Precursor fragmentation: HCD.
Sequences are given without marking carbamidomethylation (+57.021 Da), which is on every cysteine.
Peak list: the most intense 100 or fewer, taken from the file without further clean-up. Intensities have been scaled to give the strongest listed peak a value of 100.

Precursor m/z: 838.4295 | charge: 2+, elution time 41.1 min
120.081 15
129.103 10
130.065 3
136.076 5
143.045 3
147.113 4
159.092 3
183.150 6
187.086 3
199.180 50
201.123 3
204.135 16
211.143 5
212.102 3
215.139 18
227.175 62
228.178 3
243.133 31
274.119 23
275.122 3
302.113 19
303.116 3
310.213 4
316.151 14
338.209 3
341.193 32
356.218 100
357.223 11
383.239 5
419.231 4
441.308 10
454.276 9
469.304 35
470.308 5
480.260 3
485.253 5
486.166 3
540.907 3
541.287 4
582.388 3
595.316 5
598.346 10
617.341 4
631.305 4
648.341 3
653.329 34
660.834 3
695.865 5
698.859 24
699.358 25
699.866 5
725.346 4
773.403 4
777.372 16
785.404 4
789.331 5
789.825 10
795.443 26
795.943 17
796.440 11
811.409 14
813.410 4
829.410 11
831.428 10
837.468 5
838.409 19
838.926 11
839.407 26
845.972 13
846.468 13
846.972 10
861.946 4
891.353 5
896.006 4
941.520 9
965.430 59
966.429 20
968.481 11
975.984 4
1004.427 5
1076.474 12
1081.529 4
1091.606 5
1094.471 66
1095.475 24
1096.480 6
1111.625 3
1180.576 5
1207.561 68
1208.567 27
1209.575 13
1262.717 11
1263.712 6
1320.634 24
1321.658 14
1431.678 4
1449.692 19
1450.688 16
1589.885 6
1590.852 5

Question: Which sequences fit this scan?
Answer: ILEIIEGMCYLHGK
Match confidence: very high
Also possible: none close

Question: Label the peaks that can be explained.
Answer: 129.103 -> y1-18, 136.076 -> immonium Y, 147.113 -> y1, 199.180 -> a2, 204.135 -> y2, 215.139 -> LE-28 internal, 227.175 -> b2, 228.178 -> b2+i, 243.133 -> LE internal, 338.209 -> b3-18, 341.193 -> y3, 356.218 -> b3, 357.223 -> b3+i, 441.308 -> a4, 454.276 -> y4, 469.304 -> b4, 470.308 -> b4+i, 582.388 -> b5, 617.341 -> y5, 725.346 -> y12(2+), 777.372 -> y6, 965.430 -> y8, 966.429 -> y8+i, 1076.474 -> y9-18, 1094.471 -> y9, 1095.475 -> y9+i, 1096.480 -> y9+2i, 1207.561 -> y10, 1208.567 -> y10+i, 1209.575 -> y10+2i, 1320.634 -> y11, 1431.678 -> y12-18, 1449.692 -> y12, 1450.688 -> y12+i

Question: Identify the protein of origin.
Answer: Receptor-interacting serine/threonine-protein kinase 1 (RIPK1, Q13546), residues 119 to 132.

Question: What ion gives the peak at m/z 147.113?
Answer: m/z 147.113 is labelled y1, which refers to the last residue (K), charge 1+.